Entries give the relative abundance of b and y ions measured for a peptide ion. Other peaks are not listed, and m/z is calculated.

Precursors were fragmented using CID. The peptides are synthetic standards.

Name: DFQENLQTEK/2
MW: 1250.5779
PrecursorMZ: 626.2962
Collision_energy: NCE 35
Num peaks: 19
263.103 15 b(2)
276.155 8 y(2)
309.676 1 y(5)²⁺
377.203 61 y(3)
391.161 15 b(3)
495.249 100 y(8)²⁺
505.262 50 y(4)
520.204 25 b(4)
568.783 14 y(9)²⁺
618.346 46 y(5)
634.247 4 b(5)
732.389 51 y(6)
747.331 40 b(6)
861.431 79 y(7)
875.389 22 b(7)
976.437 9 b(8)
989.490 35 y(8)
1105.480 10 b(9)
1136.558 1 y(9)

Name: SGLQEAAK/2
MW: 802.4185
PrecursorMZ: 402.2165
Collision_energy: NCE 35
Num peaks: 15
145.061 12 b(2)
147.113 20 y(1)
218.150 23 y(2)
258.145 32 b(3)
273.648 4 y(5)²⁺
289.187 17 y(3)
330.190 75 y(6)²⁺
386.203 19 b(4)
418.230 41 y(4)
515.246 5 b(5)
546.288 100 y(5)
586.283 13 b(6)
657.320 18 b(7)
659.372 35 y(6)
716.394 13 y(7)

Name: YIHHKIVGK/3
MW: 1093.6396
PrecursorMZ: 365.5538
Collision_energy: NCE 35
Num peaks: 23
147.113 2 y(1)
152.105 1 y(3)²⁺
204.134 4 y(2)
207.610 1 b(3)²⁺
208.647 1 y(4)²⁺
272.694 7 y(5)²⁺
276.140 2 b(4)²⁺
277.155 12 b(2)
303.203 11 y(3)
340.187 14 b(5)²⁺
341.224 25 y(6)²⁺
396.729 13 b(6)²⁺
409.753 100 y(7)²⁺
414.214 7 b(3)
416.287 12 y(4)
446.264 4 b(7)²⁺
466.295 25 y(8)²⁺
474.774 8 b(8)²⁺
544.382 3 y(5)
551.273 3 b(4)
679.367 1 b(5)
681.441 3 y(6)
792.452 1 b(6)

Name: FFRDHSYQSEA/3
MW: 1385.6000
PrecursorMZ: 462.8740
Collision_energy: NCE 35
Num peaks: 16
219.098 1 y(2)
226.126 1 b(3)²⁺
306.130 1 y(3)
352.169 1 b(5)²⁺
395.685 1 b(6)²⁺
411.175 1 y(7)²⁺
451.245 30 b(3)
468.688 1 y(8)²⁺
477.217 1 b(7)²⁺
541.246 12 b(8)²⁺
584.762 11 b(9)²⁺
597.251 1 y(5)
620.273 1 y(10)²⁺
649.283 100 b(10)²⁺
684.284 1 y(6)
703.331 1 b(5)

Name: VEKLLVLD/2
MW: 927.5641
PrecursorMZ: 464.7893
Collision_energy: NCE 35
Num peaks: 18
134.045 4 y(1)
229.118 35 b(2)
247.129 59 y(2)
292.194 1 b(5)²⁺
341.729 5 b(6)²⁺
346.197 25 y(3)
350.734 1 y(6)²⁺
357.213 6 b(3)
398.271 86 b(7)²⁺
415.255 1 y(7)²⁺
459.281 1 y(4)
470.297 5 b(4)
572.365 9 y(5)
583.381 44 b(5)
682.450 100 b(6)
700.460 92 y(6)
795.534 42 b(7)
829.503 16 y(7)

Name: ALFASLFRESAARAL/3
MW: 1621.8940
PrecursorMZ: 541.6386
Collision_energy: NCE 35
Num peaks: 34
180.124 2 y(3)²⁺
185.128 8 b(2)
203.139 1 y(2)
251.161 1 y(5)²⁺
294.677 1 y(6)²⁺
332.197 10 b(3)
359.198 3 y(7)²⁺
359.240 3 y(3)
403.234 7 b(4)
430.277 15 y(4)
437.249 9 y(8)²⁺
453.763 14 b(8)²⁺
490.266 4 b(5)
501.314 11 y(5)
510.783 32 y(9)²⁺
518.285 9 b(9)²⁺
561.801 10 b(10)²⁺
567.325 10 y(10)²⁺
588.346 13 y(6)
597.319 6 b(11)²⁺
603.350 5 b(6)
610.841 29 y(11)²⁺
632.838 3 b(12)²⁺
646.359 28 y(12)²⁺
710.888 19 b(13)²⁺
717.389 9 y(7)
719.894 100 y(13)²⁺
750.419 2 b(7)
776.436 1 y(14)²⁺
906.520 1 b(8)
1020.559 1 y(9)
1035.562 1 b(9)
1122.594 1 b(10)
1193.631 1 b(11)

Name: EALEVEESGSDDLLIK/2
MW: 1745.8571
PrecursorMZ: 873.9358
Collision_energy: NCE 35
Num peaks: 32
260.197 4 y(2)
314.171 5 b(3)
373.281 10 y(3)
443.214 13 b(4)
474.256 1 y(9)²⁺
486.365 6 y(4)
542.282 20 b(5)
601.392 10 y(5)
603.298 2 y(11)²⁺
652.833 2 y(12)²⁺
671.325 16 b(6)
716.419 18 y(6)
717.354 9 y(13)²⁺
773.896 22 y(14)²⁺
800.367 29 b(7)
803.451 25 y(7)
809.415 6 y(15)²⁺
860.472 85 y(8)
887.399 6 b(8)
944.421 10 b(9)
947.504 85 y(9)
1031.453 6 b(10)
1076.547 60 y(10)
1146.480 6 b(11)
1205.590 100 y(11)
1261.507 8 b(12)
1304.658 46 y(12)
1374.591 12 b(13)
1433.701 15 y(13)
1487.675 15 b(14)
1546.785 1 y(14)
1600.759 27 b(15)

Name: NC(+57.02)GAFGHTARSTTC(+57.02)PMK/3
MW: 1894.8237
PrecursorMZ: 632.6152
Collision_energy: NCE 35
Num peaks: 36
275.081 7 b(2)
278.153 1 y(2)
318.646 1 y(5)²⁺
332.102 2 b(3)
369.170 1 y(6)²⁺
375.206 6 y(3)
403.139 3 b(4)
423.172 1 b(8)²⁺
490.736 1 y(8)²⁺
526.255 1 y(9)²⁺
535.237 1 y(4)
536.741 1 b(10)²⁺
550.208 2 b(5)
576.779 5 y(10)²⁺
580.257 1 b(11)²⁺
607.229 5 b(6)
636.284 1 y(5)
645.308 3 y(11)²⁺
673.819 10 y(12)²⁺
737.332 1 y(6)
744.288 1 b(7)
747.353 30 y(13)²⁺
761.320 3 b(14)²⁺
782.872 11 y(14)²⁺
809.846 1 b(15)²⁺
811.382 100 y(15)²⁺
824.364 1 y(7)
845.336 1 b(8)
875.366 4 b(16)²⁺
891.398 1 y(16)²⁺
916.373 1 b(9)
980.465 1 y(8)
1051.502 1 y(9)
1072.474 1 b(10)
1152.550 1 y(10)
1289.609 1 y(11)

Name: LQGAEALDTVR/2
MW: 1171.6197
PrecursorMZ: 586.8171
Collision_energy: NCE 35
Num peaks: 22
175.119 1 y(1)
242.150 19 b(2)
274.187 1 y(2)
299.171 4 b(3)
302.177 1 y(5)²⁺
370.208 6 b(4)
375.235 6 y(3)
466.246 1 y(9)²⁺
490.262 15 y(4)
499.251 6 b(5)
530.275 12 y(10)²⁺
570.288 5 b(6)
603.346 14 y(5)
674.383 21 y(6)
683.372 5 b(7)
798.399 5 b(8)
803.426 23 y(7)
874.463 7 y(8)
899.447 1 b(9)
931.484 100 y(9)
998.515 1 b(10)
1059.543 1 y(10)

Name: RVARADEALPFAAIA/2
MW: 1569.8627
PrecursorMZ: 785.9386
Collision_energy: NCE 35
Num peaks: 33
256.177 2 b(2)
274.176 1 y(3)
327.214 1 b(3)
345.213 1 y(4)
399.714 4 b(7)²⁺
435.233 1 b(8)²⁺
483.315 3 b(4)
491.775 5 b(9)²⁺
540.301 4 b(10)²⁺
554.352 6 b(5)
589.334 4 y(6)
613.836 7 b(11)²⁺
649.354 22 b(12)²⁺
658.354 2 y(13)²⁺
669.379 20 b(6)
684.873 47 b(13)²⁺
702.419 7 y(7)
707.888 4 y(14)²⁺
741.415 100 b(14)²⁺
773.456 9 y(8)
798.422 4 b(7)
869.459 2 b(8)
902.498 7 y(9)
982.543 8 b(9)
1017.525 5 y(10)
1079.596 1 b(10)
1088.562 4 y(11)
1226.664 1 b(11)
1244.663 1 y(12)
1297.701 3 b(12)
1315.700 1 y(13)
1368.738 1 b(13)
1414.769 1 y(14)

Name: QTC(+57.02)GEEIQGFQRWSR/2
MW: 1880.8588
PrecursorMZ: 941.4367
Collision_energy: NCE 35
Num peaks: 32
262.151 1 y(2)
390.144 1 b(3)
447.166 1 b(4)
448.230 25 y(3)
532.773 6 y(8)²⁺
576.208 5 b(5)
589.315 76 y(9)²⁺
604.331 8 y(4)
653.836 100 y(10)²⁺
705.251 7 b(6)
717.825 3 b(12)²⁺
718.357 4 y(11)²⁺
732.390 10 y(5)
746.868 26 y(12)²⁺
818.335 28 b(7)
826.884 29 y(13)²⁺
854.381 24 b(14)²⁺
877.407 45 y(14)²⁺
879.458 15 y(6)
946.393 2 b(8)
1003.415 2 b(9)
1064.538 7 y(8)
1150.483 7 b(10)
1177.623 28 y(9)
1278.542 1 b(11)
1306.665 15 y(10)
1434.643 8 b(12)
1435.708 5 y(11)
1492.729 3 y(12)
1620.722 4 b(13)
1707.754 17 b(14)
1753.807 1 y(14)

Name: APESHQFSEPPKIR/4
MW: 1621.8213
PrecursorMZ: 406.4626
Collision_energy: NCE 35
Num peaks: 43
139.438 1 y(3)³⁺
169.097 4 b(2)
175.119 1 y(1)
204.139 1 y(5)³⁺
257.179 1 y(4)²⁺
261.619 1 b(5)²⁺
276.164 1 y(7)³⁺
288.203 1 y(2)
298.140 1 b(3)
305.705 47 y(5)²⁺
325.648 4 b(6)²⁺
367.873 7 y(9)³⁺
370.227 1 y(6)²⁺
399.182 2 b(7)²⁺
413.560 5 y(10)³⁺
413.743 5 y(7)²⁺
416.298 1 y(3)
442.570 12 y(11)³⁺
442.698 12 b(8)²⁺
445.882 1 b(12)³⁺
485.584 43 y(12)³⁺
487.277 12 y(8)²⁺
507.220 5 b(9)²⁺
513.351 3 y(4)
517.935 100 y(13)³⁺
522.231 5 b(5)
551.306 4 y(9)²⁺
555.746 1 b(10)²⁺
604.273 1 b(11)²⁺
610.404 2 y(5)
619.836 1 y(10)²⁺
650.289 1 b(6)
663.352 3 y(11)²⁺
668.320 1 b(12)²⁺
724.862 1 b(13)²⁺
727.873 1 y(12)²⁺
739.446 1 y(6)
776.399 1 y(13)²⁺
797.358 1 b(7)
826.478 1 y(7)
884.390 1 b(8)
973.547 1 y(8)
1013.432 1 b(9)

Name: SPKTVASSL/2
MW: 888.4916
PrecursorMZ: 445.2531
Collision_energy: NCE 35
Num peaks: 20
132.102 17 y(1)
185.092 4 b(2)
219.134 69 y(2)
292.674 2 b(6)²⁺
306.166 32 y(3)
313.187 9 b(3)
336.190 3 b(7)²⁺
353.211 6 y(7)²⁺
377.203 18 y(4)
379.706 46 b(8)²⁺
401.737 11 y(8)²⁺
414.235 5 b(4)
476.271 3 y(5)
513.303 30 b(5)
577.319 8 y(6)
584.340 69 b(6)
671.372 100 b(7)
705.414 10 y(7)
758.404 96 b(8)
802.467 1 y(8)

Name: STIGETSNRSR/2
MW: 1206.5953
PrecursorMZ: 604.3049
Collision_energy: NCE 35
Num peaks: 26
175.119 9 y(1)
189.087 5 b(2)
262.151 23 y(2)
302.171 2 b(3)
310.167 3 y(5)²⁺
359.193 9 b(4)
360.691 79 y(6)²⁺
418.252 5 y(3)
425.212 11 y(7)²⁺
453.723 34 y(8)²⁺
488.235 16 b(5)
510.265 51 y(9)²⁺
517.249 6 b(10)²⁺
532.295 18 y(4)
560.789 23 y(10)²⁺
589.283 100 b(6)
619.327 7 y(5)
676.315 4 b(7)
720.375 20 y(6)
790.358 4 b(8)
849.417 7 y(7)
906.439 15 y(8)
946.459 14 b(9)
1019.523 1 y(9)
1033.491 24 b(10)
1120.571 1 y(10)